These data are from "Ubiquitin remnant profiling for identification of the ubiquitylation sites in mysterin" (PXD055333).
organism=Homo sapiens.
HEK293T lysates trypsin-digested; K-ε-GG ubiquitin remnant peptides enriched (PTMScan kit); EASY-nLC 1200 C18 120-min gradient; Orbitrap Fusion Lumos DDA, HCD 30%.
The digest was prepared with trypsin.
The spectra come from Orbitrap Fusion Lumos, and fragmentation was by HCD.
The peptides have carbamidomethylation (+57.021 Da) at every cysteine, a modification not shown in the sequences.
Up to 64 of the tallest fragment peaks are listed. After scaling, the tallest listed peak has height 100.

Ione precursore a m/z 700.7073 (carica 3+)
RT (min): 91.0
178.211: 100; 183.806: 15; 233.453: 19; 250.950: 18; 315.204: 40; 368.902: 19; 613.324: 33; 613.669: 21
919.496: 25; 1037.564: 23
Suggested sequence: YVHGIAVHWYLDFLAPAK - about even
Neutral mass: 2099.100 Da
Interpreted peaks:
- 315.204: y3 +PAK
- 1037.564: y9
- 919.496: y16^2+